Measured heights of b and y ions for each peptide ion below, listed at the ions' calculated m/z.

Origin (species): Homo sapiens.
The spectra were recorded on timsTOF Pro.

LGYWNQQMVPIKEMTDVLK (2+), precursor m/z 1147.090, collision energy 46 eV
<peaks>
334.176|100 (b3)
575.340|100 (y5)
634.298|54 (b5)
706.380|52 (y6)
890.416|23 (b7)
963.518|58 (y8)
1120.524|98 (b9)
1173.655|22 (y10)
1272.723|40 (y11)
1403.764|44 (y12)
</peaks>

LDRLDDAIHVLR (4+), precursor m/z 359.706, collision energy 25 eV
<peaks>
262.669|79 (y4^2+)
288.203|62 (y2)
307.169|100 (b5^2+)
385.219|56 (b3)
387.271|96 (y3)
524.330|76 (y4)
613.330|37 (b5)
631.349|39 (b11^2+)
637.414|46 (y5)
799.394|45 (b7)
</peaks>

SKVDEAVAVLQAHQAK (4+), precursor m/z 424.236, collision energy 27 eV
<peaks>
216.134|73 (b2)
430.230|60 (b4)
450.245|70 (b9^2+)
483.267|89 (y4)
554.305|100 (y5)
559.272|81 (b5)
630.309|60 (b6)
682.363|58 (y6)
800.415|92 (b8)
894.516|40 (y8)
965.553|8 (y9)
</peaks>

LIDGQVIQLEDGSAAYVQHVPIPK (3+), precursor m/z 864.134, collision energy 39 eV
<peaks>
227.175|54 (b2)
342.202|15 (b3)
345.719|40 (y6^2+)
399.224|15 (b4)
454.302|60 (y4)
459.282|21 (y8^2+)
527.282|32 (b5)
553.371|43 (y5)
576.332|7 (y10^2+)
626.351|100 (b6)
690.430|72 (y6)
739.435|53 (b7)
741.391|59 (y14^2+)
818.488|27 (y7)
862.454|55 (y16^2+)
917.557|32 (y8)
926.484|56 (y17^2+)
980.578|60 (b9)
983.026|64 (y18^2+)
1032.560|33 (y19^2+)
1069.050|44 (b20^2+)
1080.620|6 (y9)
1096.589|57 (y20^2+)
1125.100|54 (y21^2+)
1151.657|28 (y10)
1222.645|50 (b23^2+)
1481.775|25 (y14)
</peaks>

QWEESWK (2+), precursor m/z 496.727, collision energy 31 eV
<peaks>
333.192|71 (y2)
420.224|83 (y3)
444.188|42 (b3)
549.267|89 (y4)
573.230|20 (b4)
678.309|100 (y5)
846.342|55 (b6)
864.389|69 (y6)
</peaks>

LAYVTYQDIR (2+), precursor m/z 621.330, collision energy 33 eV
<peaks>
288.203|100 (y2)
348.192|16 (b3)
403.230|23 (y3)
447.260|18 (b4)
531.289|41 (y4)
548.308|33 (b5)
694.352|7 (y5)
795.400|61 (y6)
894.468|47 (y7)
1057.531|35 (y8)
1128.568|29 (y9)
</peaks>

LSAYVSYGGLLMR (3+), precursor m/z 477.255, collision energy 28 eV
<peaks>
306.159|30 (y2)
419.243|31 (y3)
532.328|46 (y4)
589.349|100 (y5)
621.324|12 (b6)
646.370|85 (y6)
809.434|30 (y7)
896.466|24 (y8)
995.534|44 (y9)
</peaks>

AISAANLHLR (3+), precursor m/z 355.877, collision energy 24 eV
<peaks>
288.203|76 (y2)
425.262|100 (y3)
538.346|74 (y4)
652.389|66 (y5)
723.426|56 (y6)
778.421|55 (b8)
794.463|37 (y7)
881.495|39 (y8)
</peaks>

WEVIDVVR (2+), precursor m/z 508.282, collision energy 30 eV
<peaks>
316.129|30 (b2)
373.256|27 (y3)
415.198|10 (b3)
488.283|80 (y4)
601.367|57 (y5)
700.435|100 (y6)
829.478|42 (y7)
</peaks>

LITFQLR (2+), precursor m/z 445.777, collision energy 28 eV
<peaks>
288.203|16 (y2)
416.262|21 (y3)
563.330|29 (y4)
603.350|20 (b5)
664.378|100 (y5)
777.462|17 (y6)
</peaks>

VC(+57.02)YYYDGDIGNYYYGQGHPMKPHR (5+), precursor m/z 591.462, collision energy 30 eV
<peaks>
260.106|31 (b2)
383.213|41 (y6^2+)
409.231|45 (y3)
423.170|100 (b3)
480.253|66 (y8^2+)
537.326|65 (y4)
572.793|24 (y10^2+)
586.233|59 (b4)
654.325|61 (y11^2+)
668.366|44 (y5)
735.857|68 (y12^2+)
749.296|43 (b5)
765.419|91 (y6)
817.388|60 (y13^2+)
864.323|48 (b6)
902.478|49 (y7)
902.920|53 (y15^2+)
959.499|59 (y8)
1036.372|53 (b8)
</peaks>

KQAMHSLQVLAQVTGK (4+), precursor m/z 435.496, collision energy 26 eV
<peaks>
204.134|90 (y2)
305.182|69 (y3)
358.719|91 (y7^2+)
404.250|38 (y4)
459.238|89 (b4)
462.740|55 (b8^2+)
512.274|56 (b9^2+)
532.309|74 (y5)
596.297|50 (b5)
603.346|100 (y6)
604.334|61 (b11^2+)
668.364|63 (b12^2+)
683.329|81 (b6)
716.430|45 (y7)
768.422|66 (b14^2+)
796.413|31 (b7)
924.472|85 (b8)
</peaks>

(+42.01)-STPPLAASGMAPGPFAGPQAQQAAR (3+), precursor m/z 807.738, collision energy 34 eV
<peaks>
425.203|57 (b4)
435.233|78 (y8^2+)
445.252|80 (y4)
538.287|29 (b5)
573.310|76 (y5)
609.324|55 (b6)
621.323|83 (y12^2+)
644.347|100 (y6)
649.834|69 (y13^2+)
680.361|72 (b7)
698.360|76 (y14^2+)
733.879|72 (y15^2+)
767.393|73 (b8)
772.406|50 (y7)
799.399|48 (y16^2+)
824.415|49 (b9)
869.459|20 (y8)
906.944|52 (y19^2+)
926.480|64 (y9)
955.455|41 (b10)
997.517|44 (y10)
999.005|80 (y21^2+)
1026.492|42 (b11)
1047.531|60 (y22^2+)
1144.586|17 (y11)
1241.639|22 (y12)
1395.713|37 (y14)
</peaks>